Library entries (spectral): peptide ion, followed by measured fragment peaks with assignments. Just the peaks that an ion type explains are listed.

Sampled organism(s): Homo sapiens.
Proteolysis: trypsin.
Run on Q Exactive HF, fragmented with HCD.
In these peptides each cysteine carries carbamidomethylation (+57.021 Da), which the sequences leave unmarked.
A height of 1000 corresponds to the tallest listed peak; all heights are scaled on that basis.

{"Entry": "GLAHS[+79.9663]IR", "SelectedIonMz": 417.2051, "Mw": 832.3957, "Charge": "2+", "peaks": [[368.217, 1000, "p-H3PO4++"], [143.118, 960, "a2"], [565.321, 773, "y5-H3PO4"], [171.113, 553, "b2"], [332.153, 548, "y5++"], [494.284, 538, "y4-H3PO4"], [296.634, 520, "y4++"], [283.164, 332, "y5-H3PO4++"], [288.203, 321, "y2"], [247.646, 310, "y4-H3PO4++"], [175.119, 299, "y1"], [357.225, 272, "y3-H3PO4"], [663.298, 212, "y5"], [110.072, 184, "Imm-H"], [388.695, 98, "y6++"], [209.104, 92, "internal-AH"], [455.202, 89, "y3"], [592.262, 78, "y4"], [448.230, 58, "b5-H3PO4"], [181.109, 50, "internal-AH-CO"], [112.087, 45, "Imm-R-NH3"], [242.150, 44, "b3"], [561.315, 43, "b6-H3PO4"], [339.707, 42, "y6-H3PO4++"], [158.093, 39, "y1-NH3"]]}
Match confidence: 99%

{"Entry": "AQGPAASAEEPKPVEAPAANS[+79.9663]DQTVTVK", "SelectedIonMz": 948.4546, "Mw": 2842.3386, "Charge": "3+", "peaks": [[1323.131, 1000, "y26++ 13C"], [1175.057, 985, "y22++ 13C"], [655.804, 801, "y12++"], [200.103, 785, "b2"], [183.077, 524, "b2-NH3"], [966.980, 483, "y18++ 13C"], [408.188, 473, "b5-NH3"], [347.229, 462, "y3"], [1126.066, 457, "y22-H3PO4++ 13C"], [1174.556, 448, "y22++"], [1210.575, 438, "y23++ 13C"], [1131.543, 396, "y21++ 13C"], [1322.630, 381, "y26++"], [1310.601, 352, "y12"], [226.119, 346, "internal-GPA"], [257.125, 317, "b3"], [147.113, 298, "y1"], [966.479, 269, "y18++"], [1210.077, 247, "y23++"], [606.816, 239, "y12-H3PO4++"], [622.355, 230, "internal-PKPVEA"], [1131.036, 225, "y21++"], [337.151, 219, "b4-NH3"], [1533.750, 219, "b16"], [129.102, 200, "y1-H2O"], [1212.621, 194, "y12-H3PO4"], [691.322, 186, "y13++"], [1125.564, 183, "y22-H3PO4++"], [973.497, 180, "y9-H3PO4"], [496.251, 169, "b6"], [1087.016, 168, "y20-NH3++"], [1142.507, 167, "y10"], [297.156, 163, "internal-GPAA"], [1071.471, 152, "y9"], [1213.547, 146, "y11"], [425.215, 143, "b5"], [957.427, 127, "y8"], [1046.530, 124, "y20-H3PO4++"], [246.181, 122, "y2"], [1082.051, 121, "y21-H3PO4++"], [912.405, 119, "b10"], [240.134, 119, "internal-PAA"], [1314.127, 116, "y26-NH3++"], [1021.995, 116, "y19-H2O++"], [675.404, 108, "y6"], [1273.642, 102, "y26-H3PO4++"], [917.488, 95, "y18-H3PO4++"], [547.346, 95, "y5"]]}
Match confidence: 98%